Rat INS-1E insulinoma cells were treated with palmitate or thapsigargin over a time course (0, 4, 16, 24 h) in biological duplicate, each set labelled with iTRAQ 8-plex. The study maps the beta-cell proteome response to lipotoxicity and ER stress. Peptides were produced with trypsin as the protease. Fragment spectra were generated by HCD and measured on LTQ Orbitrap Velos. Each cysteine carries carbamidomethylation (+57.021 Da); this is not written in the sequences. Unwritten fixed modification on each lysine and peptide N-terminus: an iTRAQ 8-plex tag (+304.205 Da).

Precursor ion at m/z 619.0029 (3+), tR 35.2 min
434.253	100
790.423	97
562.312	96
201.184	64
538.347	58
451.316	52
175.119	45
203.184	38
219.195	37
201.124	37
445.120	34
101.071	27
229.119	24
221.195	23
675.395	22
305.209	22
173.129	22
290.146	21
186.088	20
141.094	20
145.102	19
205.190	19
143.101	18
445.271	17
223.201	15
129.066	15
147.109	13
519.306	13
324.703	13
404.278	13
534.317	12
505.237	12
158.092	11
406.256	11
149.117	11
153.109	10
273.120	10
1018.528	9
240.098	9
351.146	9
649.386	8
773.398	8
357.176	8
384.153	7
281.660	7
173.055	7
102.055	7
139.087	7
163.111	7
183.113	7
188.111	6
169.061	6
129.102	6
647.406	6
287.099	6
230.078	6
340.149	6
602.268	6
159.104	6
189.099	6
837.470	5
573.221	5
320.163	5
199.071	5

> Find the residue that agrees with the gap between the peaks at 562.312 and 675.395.
The spacing of 113.083 matches leucine or isoleucine (L/I), whose residue mass is 113.084.

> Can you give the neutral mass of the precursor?
(m/z − 1.00728) × 3 = 1853.987 Da.

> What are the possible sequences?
{"EQLDLDGGGQSK": 0.99}

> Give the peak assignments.
Q immonium (101.071), E immonium (102.055), internal DGG (230.078), internal GQS (273.120), internal DGGG (287.099), tag ion (305.209), y3-H2O^2+ (324.703), internal QLD (357.176), a1 (406.256), b1 (434.253), y1 (451.316), a2 (534.317), y2 (538.347), b2 (562.312), a3 (647.406), y3-NH3 (649.386), b3 (675.395), b4-NH3 (773.398), b4 (790.423), y6 (837.470), b6 (1018.528)

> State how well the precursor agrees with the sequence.
The theoretical m/z is 619.0054, which gives an error of -4.1 ppm.